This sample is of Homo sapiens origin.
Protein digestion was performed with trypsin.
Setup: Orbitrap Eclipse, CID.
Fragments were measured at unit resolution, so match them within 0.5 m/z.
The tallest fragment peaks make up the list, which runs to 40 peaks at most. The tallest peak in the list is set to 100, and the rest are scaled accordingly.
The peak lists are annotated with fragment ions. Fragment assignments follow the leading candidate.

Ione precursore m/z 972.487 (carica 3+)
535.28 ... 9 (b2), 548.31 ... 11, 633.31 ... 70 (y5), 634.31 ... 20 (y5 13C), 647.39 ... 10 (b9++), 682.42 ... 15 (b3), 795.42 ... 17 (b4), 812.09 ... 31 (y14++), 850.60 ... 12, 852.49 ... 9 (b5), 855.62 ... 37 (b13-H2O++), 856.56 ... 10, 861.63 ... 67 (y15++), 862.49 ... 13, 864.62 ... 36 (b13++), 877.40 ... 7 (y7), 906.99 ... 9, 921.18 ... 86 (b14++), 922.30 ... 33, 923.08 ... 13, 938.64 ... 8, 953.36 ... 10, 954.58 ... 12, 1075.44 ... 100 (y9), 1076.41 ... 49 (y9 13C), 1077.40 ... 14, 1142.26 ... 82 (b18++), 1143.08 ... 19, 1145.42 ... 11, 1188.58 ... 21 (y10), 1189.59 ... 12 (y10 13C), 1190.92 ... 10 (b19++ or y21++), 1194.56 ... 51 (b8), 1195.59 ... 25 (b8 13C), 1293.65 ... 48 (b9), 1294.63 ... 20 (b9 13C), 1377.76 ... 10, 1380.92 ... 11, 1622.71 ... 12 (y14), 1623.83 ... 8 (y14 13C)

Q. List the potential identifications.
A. [TMTpro]-DDFLGQVDVPLSHLPTEDPTMER (confidence 99%)